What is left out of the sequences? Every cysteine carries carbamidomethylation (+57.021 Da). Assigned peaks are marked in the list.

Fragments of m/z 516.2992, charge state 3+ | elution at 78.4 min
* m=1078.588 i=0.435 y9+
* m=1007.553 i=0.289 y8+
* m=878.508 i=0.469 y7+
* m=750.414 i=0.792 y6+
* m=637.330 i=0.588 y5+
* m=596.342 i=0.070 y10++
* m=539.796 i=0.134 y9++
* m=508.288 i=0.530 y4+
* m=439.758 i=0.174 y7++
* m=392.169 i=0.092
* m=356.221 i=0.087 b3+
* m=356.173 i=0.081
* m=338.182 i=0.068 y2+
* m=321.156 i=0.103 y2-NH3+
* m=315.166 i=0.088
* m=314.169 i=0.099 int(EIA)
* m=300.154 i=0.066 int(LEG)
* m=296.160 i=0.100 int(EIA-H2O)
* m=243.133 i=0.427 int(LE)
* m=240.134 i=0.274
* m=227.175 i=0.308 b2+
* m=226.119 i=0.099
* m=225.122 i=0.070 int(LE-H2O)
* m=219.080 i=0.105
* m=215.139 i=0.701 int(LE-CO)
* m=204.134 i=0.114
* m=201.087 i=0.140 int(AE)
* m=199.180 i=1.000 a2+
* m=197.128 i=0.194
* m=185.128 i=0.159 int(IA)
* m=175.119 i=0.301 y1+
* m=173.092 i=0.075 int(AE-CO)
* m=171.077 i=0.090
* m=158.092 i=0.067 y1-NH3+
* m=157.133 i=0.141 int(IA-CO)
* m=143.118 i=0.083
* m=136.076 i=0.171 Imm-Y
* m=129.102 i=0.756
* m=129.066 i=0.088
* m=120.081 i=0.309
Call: LLEIAEKLEGLYR (confidence 0.99)
Monoisotopic mass: 1545.8766 Da
Mass error: -0.6 ppm
Matched intensity: 76%
Bonds covered: 10 of 12
Precursor neutral mass: 1545.876 Da
Residues whose order the peaks leave open: G10-L11

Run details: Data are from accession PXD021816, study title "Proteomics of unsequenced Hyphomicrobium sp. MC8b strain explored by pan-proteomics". The specimen is from Hyphomicrobium sp. MC8b. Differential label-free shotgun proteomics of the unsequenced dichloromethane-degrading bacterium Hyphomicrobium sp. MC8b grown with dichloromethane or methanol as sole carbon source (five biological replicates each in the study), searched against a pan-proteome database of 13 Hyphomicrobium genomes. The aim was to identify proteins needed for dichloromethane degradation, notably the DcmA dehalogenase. Proteolysis: trypsin. The instrument used was Q Exactive HF.